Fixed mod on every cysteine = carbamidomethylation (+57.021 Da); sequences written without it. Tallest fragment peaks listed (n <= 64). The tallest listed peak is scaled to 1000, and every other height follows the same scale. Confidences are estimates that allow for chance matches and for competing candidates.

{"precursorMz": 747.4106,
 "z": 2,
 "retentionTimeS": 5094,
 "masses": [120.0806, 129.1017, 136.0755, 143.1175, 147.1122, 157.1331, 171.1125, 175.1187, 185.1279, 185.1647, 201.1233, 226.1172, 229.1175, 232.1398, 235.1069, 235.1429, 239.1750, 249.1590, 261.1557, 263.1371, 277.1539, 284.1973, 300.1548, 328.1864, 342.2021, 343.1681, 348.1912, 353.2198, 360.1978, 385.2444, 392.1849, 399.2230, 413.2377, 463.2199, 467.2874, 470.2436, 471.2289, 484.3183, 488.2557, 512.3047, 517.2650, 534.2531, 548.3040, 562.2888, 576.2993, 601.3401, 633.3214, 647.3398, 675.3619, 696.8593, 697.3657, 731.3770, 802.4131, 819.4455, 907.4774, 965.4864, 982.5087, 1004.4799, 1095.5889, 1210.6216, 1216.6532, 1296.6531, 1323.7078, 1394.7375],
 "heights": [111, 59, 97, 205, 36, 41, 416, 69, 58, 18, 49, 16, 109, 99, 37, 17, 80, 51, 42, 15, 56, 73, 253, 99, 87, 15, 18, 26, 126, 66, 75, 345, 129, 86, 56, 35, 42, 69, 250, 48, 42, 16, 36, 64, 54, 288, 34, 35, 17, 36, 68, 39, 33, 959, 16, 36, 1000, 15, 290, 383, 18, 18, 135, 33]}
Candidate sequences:
#1 VALDLYAFLQQGR: 99%
Molecular formula: C69H108N18O19
Matched intensity: 85%
Cleavages seen: 11 of 12
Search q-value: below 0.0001
Fragment annotation: 982.51 is y(8); 819.45 is y(7); 171.11 is b(2); 1210.62 is y(10); 399.22 is b(4); 1095.59 is y(9); 601.34 is y(5); 300.15 is ALD internal; 488.26 is y(4); 143.12 is a(2); 1323.71 is y(11); 413.24 is ALDL internal; 360.20 is y(3); 120.08 is imm. F; 229.12 is LD internal; 232.14 is y(2); 136.08 is imm. Y; 342.20 is LDL internal; 463.22 is DLYA internal; 284.20 is b(3); 175.12 is y(1); 185.13 is AL internal; 277.15 is LY internal; 249.16 is LY-CO internal; 201.12 is LD-CO internal; 512.30 is b(5); 471.23 is y(4)-NH3; 157.13 is AL-CO internal; 731.38 is y(6)-NH3; 235.11 is YA internal; 965.49 is y(8)-NH3; 548.30 is y(9) 2+; 470.24 is y(4)-H2O; 802.41 is y(7)-NH3; 1394.74 is y(12); 348.19 is LYA internal; 675.36 is b(6); 343.17 is y(3)-NH3

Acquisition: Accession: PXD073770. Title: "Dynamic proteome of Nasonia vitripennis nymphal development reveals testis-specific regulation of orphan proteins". Sample species: Nasonia vitripennis. Proteolysis: trypsin. MS instrument: Q Exactive HF.